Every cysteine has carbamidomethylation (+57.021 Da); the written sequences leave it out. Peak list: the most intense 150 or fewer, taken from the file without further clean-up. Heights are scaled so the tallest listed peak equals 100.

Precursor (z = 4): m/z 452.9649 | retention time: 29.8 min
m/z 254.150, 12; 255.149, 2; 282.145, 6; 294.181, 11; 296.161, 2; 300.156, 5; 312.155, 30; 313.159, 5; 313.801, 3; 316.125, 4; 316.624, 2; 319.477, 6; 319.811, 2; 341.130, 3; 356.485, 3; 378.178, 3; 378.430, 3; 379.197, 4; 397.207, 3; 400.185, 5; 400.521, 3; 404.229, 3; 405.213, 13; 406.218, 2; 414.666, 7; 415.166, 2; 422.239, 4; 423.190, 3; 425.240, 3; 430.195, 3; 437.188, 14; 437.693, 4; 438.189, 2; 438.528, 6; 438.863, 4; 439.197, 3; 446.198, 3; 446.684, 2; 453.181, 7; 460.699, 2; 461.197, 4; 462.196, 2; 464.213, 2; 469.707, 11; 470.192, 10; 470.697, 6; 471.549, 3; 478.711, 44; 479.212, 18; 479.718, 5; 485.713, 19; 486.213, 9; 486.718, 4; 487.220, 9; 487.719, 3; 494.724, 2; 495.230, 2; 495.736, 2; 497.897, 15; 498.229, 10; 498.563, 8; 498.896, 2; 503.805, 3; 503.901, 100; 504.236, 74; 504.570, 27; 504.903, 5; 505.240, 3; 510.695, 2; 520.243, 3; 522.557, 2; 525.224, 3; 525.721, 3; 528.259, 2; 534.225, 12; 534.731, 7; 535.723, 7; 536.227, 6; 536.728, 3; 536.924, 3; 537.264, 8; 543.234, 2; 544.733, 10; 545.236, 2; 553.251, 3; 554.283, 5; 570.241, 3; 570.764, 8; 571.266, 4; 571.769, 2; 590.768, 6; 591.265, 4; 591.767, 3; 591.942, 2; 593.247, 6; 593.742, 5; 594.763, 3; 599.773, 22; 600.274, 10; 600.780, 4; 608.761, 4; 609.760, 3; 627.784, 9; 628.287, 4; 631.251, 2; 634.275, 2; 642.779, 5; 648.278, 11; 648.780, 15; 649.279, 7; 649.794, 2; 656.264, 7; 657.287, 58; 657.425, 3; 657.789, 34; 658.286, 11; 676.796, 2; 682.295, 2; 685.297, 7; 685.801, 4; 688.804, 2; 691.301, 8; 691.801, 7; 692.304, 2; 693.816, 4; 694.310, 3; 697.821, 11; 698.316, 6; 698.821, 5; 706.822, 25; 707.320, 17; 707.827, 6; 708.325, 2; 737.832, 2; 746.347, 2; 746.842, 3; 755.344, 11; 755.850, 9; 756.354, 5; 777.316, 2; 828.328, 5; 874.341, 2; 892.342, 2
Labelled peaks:
- 294.181: y2 +FK
- 422.239: y3 +Q
- 537.264: y4 +D
- 543.234: y9(2+)
- 599.773: y10(2+) +L
- 657.287: y11(2+) +D
- 706.822: y12(2+) +V
- 755.344: y13(2+) +P
- 378.178: y13(4+)
- 300.156: b3 +EAV
- 397.207: b4 +P
- 404.229: y3-H2O
- 405.213: y3-NH3
- 520.243: y4-NH3
- 634.275: y5-NH3
- 691.301: y6-NH3
- 534.225: y9-H2O(2+)
- 590.768: y10-H2O(2+)
- 648.278: y11-H2O(2+)
- 648.780: y11-NH3(2+)
- 697.821: y12-H2O(2+)
- 746.347: y13-H2O(2+)
- 746.842: y13-NH3(2+)
- 282.145: b3-H2O
- 379.197: b4-H2O
- 312.155: int(PVD)
- 400.185: int(LGND)
- 425.240: int(PVDL)
- 313.159: int(PVD) 13C
- 378.430: y13(4+) 13C
- 406.218: y3-NH3 13C
- 534.731: y9-H2O(2+) 13C
- 591.265: y10-H2O(2+) 13C
- 591.767: y10-H2O(2+) 13C2
- 600.274: y10(2+) 13C
- 600.780: y10(2+) 13C2
- 649.279: y11-NH3(2+) 13C
- 657.789: y11(2+) 13C
- 658.286: y11(2+) 13C2
- 692.304: y6-NH3 13C
- 707.320: y12(2+) 13C
- 707.827: y12(2+) 13C2
- 708.325: y12(2+) 13C3
- 755.850: y13(2+) 13C
- 756.354: y13(2+) 13C2
Best match: EAVPVDLEPLGNDQFK, carrying a calcium ion in place of two protons (+37.947 Da) at an undetermined site (90%)

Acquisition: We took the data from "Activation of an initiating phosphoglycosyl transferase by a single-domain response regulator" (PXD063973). Species sampled: Myxococcus xanthus DK 1622. Recorded for this sample: strain: DK1622 background; material: cells. Enzyme: trypsin. Acquisition details: instrument Orbitrap Exploris 480, fragmentation HCD.